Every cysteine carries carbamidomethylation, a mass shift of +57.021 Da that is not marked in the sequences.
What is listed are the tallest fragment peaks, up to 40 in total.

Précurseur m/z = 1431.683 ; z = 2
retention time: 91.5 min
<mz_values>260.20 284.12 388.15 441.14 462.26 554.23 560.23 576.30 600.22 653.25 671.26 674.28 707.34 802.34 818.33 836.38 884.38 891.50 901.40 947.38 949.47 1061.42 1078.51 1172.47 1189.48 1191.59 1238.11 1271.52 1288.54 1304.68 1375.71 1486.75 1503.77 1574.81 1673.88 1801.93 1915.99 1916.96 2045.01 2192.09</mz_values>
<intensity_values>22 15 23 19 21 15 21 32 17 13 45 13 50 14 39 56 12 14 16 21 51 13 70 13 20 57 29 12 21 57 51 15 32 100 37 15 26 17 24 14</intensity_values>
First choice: SGGADPDAFENQVAQALLELEMNSDLK, 0.99
PTMs: none | Elemental formula: C121H192N32O46S | Monoisotopic mass: 2861.3389 Da | Cleavages seen: 19 of 26 | Protein: 40S ribosomal protein S7 (PSYICH_LOCUS10827, A0A9P0D264) | Organism: Psylliodes chrysocephalus | Residues whose order the peaks leave open: S1-D5, P6-D7, S24-D25, L26-K27
Interpreted peaks: 1574.81: y14, 1078.51: y9, 1304.68: y11, 1191.59: y10, 836.38: y7, 949.47: y8, 1375.71: y12, 707.34: y6, 671.26: b8, 818.33: b9, 1673.88: y15, 576.30: y5, 1503.77: y13, 1238.11: y22^2, 1915.99: y17, 2045.01: y18, 388.15: b5, 260.20: y2, 560.23: PDAFE internal, 1288.54: b13, 462.26: y4, 947.38: b10, 1189.48: b12, 600.22: b7, 1486.75: y13-NH3, 284.12: ADP internal, 1801.93: y16, 2192.09: y19, 653.25: b8-H2O, 1061.42: b11, 674.28: PDAFEN internal, 1271.52: b13-NH3

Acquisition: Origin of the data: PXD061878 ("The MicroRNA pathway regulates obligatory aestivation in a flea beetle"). Material from Psylliodes chrysocephalus was analysed. Recorded for this sample: material: whole body, adult females (pool of 4). For digestion, trypsin was used. Instrument: Q Exactive, HCD.